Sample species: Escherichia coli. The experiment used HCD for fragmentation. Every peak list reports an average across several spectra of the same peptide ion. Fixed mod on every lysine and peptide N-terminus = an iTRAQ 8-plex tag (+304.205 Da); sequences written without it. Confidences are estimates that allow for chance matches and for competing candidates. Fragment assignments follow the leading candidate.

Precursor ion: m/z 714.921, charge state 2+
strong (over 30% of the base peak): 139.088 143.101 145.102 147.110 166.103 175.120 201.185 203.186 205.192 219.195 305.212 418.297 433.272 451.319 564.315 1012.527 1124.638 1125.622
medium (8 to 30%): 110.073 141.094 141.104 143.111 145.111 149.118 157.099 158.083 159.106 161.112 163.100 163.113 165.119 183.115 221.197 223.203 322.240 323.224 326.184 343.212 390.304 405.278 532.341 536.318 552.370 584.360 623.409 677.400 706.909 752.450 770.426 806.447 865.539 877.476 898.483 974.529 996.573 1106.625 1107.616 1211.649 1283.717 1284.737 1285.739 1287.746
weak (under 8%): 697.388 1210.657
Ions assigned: 451.319 y1 | 552.370 y2 | 623.409 y3 | 752.450 y4 | 865.539 y5 | 996.573 y6 | 433.272 b1 | 564.315 b2 | 677.400 b3 | 806.447 b4 | 877.476 b5 | 405.278 a1 | 536.318 a2 | 305.212 whole tag
Suggested sequence: QMIEATK (confidence 0.99)
Theoretical neutral mass: 1427.8268 Da; Order taken from the database: none